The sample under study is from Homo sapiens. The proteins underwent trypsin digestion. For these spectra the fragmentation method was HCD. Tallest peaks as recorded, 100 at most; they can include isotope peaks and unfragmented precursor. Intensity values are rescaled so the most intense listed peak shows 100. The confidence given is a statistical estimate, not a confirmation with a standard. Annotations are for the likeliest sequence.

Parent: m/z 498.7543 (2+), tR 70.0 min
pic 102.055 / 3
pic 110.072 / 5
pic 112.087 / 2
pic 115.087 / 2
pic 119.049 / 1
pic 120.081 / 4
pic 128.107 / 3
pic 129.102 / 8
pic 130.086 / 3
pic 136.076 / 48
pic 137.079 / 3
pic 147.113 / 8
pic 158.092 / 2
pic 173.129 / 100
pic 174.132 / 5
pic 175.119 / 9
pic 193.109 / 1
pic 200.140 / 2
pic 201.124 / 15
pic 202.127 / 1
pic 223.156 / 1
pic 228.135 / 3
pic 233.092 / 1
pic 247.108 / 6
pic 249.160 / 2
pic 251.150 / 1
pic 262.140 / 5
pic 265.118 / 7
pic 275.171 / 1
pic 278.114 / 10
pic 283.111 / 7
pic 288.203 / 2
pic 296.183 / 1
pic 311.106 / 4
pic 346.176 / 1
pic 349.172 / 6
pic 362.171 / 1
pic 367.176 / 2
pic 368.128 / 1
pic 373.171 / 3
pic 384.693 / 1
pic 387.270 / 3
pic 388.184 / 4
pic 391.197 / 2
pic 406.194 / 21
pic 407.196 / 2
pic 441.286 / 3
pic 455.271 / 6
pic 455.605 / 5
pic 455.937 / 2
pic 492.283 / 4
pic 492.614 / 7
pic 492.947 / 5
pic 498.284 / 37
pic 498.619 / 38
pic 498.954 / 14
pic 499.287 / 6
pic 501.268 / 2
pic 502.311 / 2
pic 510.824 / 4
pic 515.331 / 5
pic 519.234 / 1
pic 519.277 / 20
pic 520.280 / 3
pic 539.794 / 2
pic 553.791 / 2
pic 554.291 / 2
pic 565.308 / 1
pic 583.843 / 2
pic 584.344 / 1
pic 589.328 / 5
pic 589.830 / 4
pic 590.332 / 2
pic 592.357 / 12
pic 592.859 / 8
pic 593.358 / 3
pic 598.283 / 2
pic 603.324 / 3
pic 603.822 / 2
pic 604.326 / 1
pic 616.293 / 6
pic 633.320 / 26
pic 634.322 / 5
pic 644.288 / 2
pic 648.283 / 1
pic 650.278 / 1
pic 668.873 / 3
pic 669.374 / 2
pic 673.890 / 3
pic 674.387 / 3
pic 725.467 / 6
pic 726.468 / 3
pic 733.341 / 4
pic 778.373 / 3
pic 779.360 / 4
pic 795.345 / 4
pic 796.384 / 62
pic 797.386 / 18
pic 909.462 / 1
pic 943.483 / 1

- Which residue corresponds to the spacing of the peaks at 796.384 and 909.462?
  The observed gap, 113.078, agrees with the residue mass of leucine or isoleucine (L/I), 113.084.

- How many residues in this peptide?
  It contains 9 residues.

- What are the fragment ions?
  y1: 147.113
y2: 262.140
y3: 349.172
y4: 406.194
y5: 519.277
y6: 633.320
y7: 796.384
y8: 909.462
b2: 201.124
y1-H2O: 129.102
y1-NH3: 130.086
y4-H2O: 388.184
y5-H2O: 501.268
y6-NH3: 616.293
y7-H2O: 778.373
y7-NH3: 779.360
b3-H2O: 346.176
a2: 173.129
int NL-CO: 200.140
int NL: 228.135
int YN: 278.114
int LGSN(+0.98): 373.171
int LYN: 391.197
imm. Y: 136.076
imm. Y isotope: 137.079
a2 isotope: 174.132
b2 isotope: 202.127
y4 isotope: 407.196
y5 isotope: 520.280
y6 isotope: 634.322
y7 isotope: 797.386

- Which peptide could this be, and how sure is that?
  1. SLYNLGSN(+0.98)K | 99%

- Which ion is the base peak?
  That's a2 at m/z 173.129, in other words the first 2 residues (SL), charge 1+, minus CO.

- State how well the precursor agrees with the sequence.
  The error is +1.7 ppm, given a calculated m/z of 498.7535.

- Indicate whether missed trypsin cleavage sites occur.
  Missed sites: 0.